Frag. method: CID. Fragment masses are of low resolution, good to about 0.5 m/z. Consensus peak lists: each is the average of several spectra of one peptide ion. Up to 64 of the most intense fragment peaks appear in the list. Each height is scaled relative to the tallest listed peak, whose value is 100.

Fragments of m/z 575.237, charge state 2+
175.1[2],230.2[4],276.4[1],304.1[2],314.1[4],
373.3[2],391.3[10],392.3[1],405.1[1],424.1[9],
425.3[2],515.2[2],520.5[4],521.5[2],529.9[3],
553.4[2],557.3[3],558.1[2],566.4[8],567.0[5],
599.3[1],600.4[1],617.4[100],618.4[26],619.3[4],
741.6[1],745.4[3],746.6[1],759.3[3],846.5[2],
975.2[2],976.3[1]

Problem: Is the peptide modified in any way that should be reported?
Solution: Yes, this peptide has cyclised carbamidomethylation on C1 and carbamidomethylation on C2.

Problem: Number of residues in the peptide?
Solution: 9 residues long.

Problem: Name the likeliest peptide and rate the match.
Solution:
* C(pyrocam)C(cam)TKPESER	confident

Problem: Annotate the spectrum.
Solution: 391.3 is y3; 520.5 is y4; 617.4 is y5; 745.4 is y6; 759.3 is b6; 515.2 is b4-H2O; 424.1 is y7++ or b7++; 566.4 is precursor-H2O++; 392.3 is y3 isotope; 618.4 is y5 isotope; 746.6 is y6 isotope

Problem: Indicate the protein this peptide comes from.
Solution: Albumin (ALB, P02769), residues 460 to 468.

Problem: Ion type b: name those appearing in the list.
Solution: b6.

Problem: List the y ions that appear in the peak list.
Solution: y3, y4, y5 and y6.